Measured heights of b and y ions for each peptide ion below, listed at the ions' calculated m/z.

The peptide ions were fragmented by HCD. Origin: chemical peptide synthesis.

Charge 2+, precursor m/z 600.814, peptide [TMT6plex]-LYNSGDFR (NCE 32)
* 175.1190 70 [y1]
* 322.1874 999 [y2]
* 343.2543 90 [b1]
* 506.3176 50 [b2]
* 581.2678 10 [y5]
* 620.3605 40 [b3]
* 695.3107 20 [y6]
* 707.3926 20 [b4]
* 764.4140 30 [b5]
* 858.3741 70 [y7]
* 879.4410 739 [b6]
* 1026.5094 30 [b7]

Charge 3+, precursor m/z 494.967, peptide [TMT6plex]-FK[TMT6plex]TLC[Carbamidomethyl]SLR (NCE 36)
* 175.1190 999 [y1]
* 288.2030 70 [y2]
* 367.7519 150 [b2(2+)]
* 375.2350 70 [y3]
* 377.2386 90 [b1]
* 418.2757 360 [b3(2+)]
* 474.8178 509 [b4(2+)]
* 535.2657 170 [y4]
* 553.8313 230 [y7(2+)]
* 554.8331 749 [b5(2+)]
* 598.3491 899 [b6(2+)]
* 648.3497 140 [y5]
* 654.8911 390 [b7(2+)]
* 749.3975 190 [y6]

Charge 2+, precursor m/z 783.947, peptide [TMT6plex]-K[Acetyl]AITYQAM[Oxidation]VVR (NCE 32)
* 175.1190 549 [y1]
* 274.1874 100 [y2]
* 373.2558 100 [y3]
* 400.2757 999 [b1]
* 424.7576 40 [b5(2+)]
* 471.3128 589 [b2]
* 488.7869 210 [b6(2+)]
* 524.3054 350 [b7(2+)]
* 584.3969 529 [b3]
* 591.3283 20 [y5]
* 597.8231 40 [b8(2+)]
* 685.4446 470 [b4]
* 848.5079 220 [b5]
* 882.4502 40 [y7]
* 976.5665 220 [b6]
* 983.4979 70 [y8]
* 1047.6036 160 [b7]
* 1096.5819 40 [y9]
* 1167.6190 100 [y10]
* 1194.6390 30 [b8]

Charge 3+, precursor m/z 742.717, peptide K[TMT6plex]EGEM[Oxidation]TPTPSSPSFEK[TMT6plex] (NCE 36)
* 376.2757 410 [y1]
* 410.7072 50 [b5(2+)]
* 418.7394 230 [y5(2+)]
* 461.2311 50 [b6(2+)]
* 462.2554 90 [y6(2+)]
* 487.3078 210 [b2]
* 505.3183 250 [y2]
* 505.7714 30 [y7(2+)]
* 544.3292 90 [b3]
* 554.2978 270 [y8(2+)]
* 560.2813 20 [b8(2+)]
* 604.8217 20 [y9(2+)]
* 652.3867 240 [y3]
* 673.3718 360 [b4]
* 739.4188 230 [y4]
* 820.4072 150 [b5]
* 836.4716 999 [y5]
* 921.4549 310 [b6]
* 923.5035 300 [y6]
* 1010.5356 210 [y7]
* 1107.5884 699 [y8]
* 1119.5553 170 [b8]
* 1208.6360 70 [y9]
* 1305.6888 140 [y10]

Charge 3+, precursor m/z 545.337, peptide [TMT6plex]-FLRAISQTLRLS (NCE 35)
* 106.0499 122 [y1]
* 219.1339 224 [y2]
* 323.7155 551 [b3(2+)]
* 359.2341 122 [b4(2+)]
* 375.2350 102 [y3]
* 377.2386 224 [b1]
* 415.7761 143 [b5(2+)]
* 459.2921 122 [b6(2+)]
* 488.3191 204 [y4]
* 490.3227 224 [b2]
* 523.3214 489 [b7(2+)]
* 573.8453 999 [b8(2+)]
* 589.3668 489 [y5]
* 629.3855 612 [y11(2+)]
* 630.3873 653 [b9(2+)]
* 717.4254 367 [y6]
* 804.4574 836 [y7]
* 917.5770 163 [b6]
* 988.5786 204 [y9]

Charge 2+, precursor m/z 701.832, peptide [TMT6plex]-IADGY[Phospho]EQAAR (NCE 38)
* 175.1190 999 [y1]
* 246.1561 270 [y2]
* 317.1932 230 [y3]
* 343.2543 749 [b1]
* 414.2914 350 [b2]
* 445.2518 330 [y4]
* 529.3184 919 [b3]
* 574.2944 40 [y5]
* 586.3398 210 [b4]
* 817.3240 20 [y6]
* 829.3694 220 [b5]
* 874.3455 649 [y7]
* 958.4120 180 [b6]
* 989.3724 120 [y8]
* 1060.4095 330 [y9]
* 1086.4706 140 [b7]
* 1157.5077 100 [b8]
* 1228.5448 140 [b9]

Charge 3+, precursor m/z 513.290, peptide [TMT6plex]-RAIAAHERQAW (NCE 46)
* 193.6393 999 [b1(2+)]
* 205.0972 649 [y1]
* 276.1343 150 [y2]
* 285.6999 290 [b3(2+)]
* 321.2184 260 [b4(2+)]
* 356.7370 669 [b5(2+)]
* 386.2713 350 [b1]
* 425.2664 839 [b6(2+)]
* 457.3084 450 [b2]
* 489.7878 579 [b7(2+)]
* 560.2939 519 [y4]
* 567.8383 290 [b8(2+)]
* 570.3925 320 [b3]
* 641.4296 699 [b4]
* 689.3365 759 [y5]
* 712.4667 959 [b5]
* 826.3954 470 [y6]
* 897.4326 270 [y7]
* 968.4697 340 [y8]
* 978.5682 290 [b7]

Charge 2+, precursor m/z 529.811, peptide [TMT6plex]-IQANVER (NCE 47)
* 175.1190 999 [y1]
* 304.1616 70 [y2]
* 343.2543 360 [b1]
* 403.2299 50 [y3]
* 471.3128 460 [b2]
* 517.2729 50 [y4]
* 542.3500 350 [b3]
* 588.3100 80 [y5]
* 656.3929 559 [b4]
* 716.3686 140 [y6]
* 755.4613 60 [b5]

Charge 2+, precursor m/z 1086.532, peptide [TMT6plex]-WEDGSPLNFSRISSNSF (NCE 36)
* 253.1183 49 [y2]
* 416.2495 259 [b1]
* 545.2921 271 [b2]
* 660.3190 999 [b3]
* 717.3405 136 [b4]
* 759.8806 123 [b11(2+)]
* 804.3726 419 [b5]
* 810.4105 49 [y7]
* 859.9386 74 [b13(2+)]
* 897.4424 62 [y8]
* 903.4547 49 [b14(2+)]
* 960.4761 111 [b15(2+)]
* 1003.9921 99 [b16(2+)]
* 1014.5094 136 [b7]
* 1044.5109 86 [y9]
* 1128.5522 173 [b8]
* 1158.5538 99 [y10]
* 1368.6907 247 [y12]
* 1512.7441 469 [y14]
* 1756.8137 62 [y16]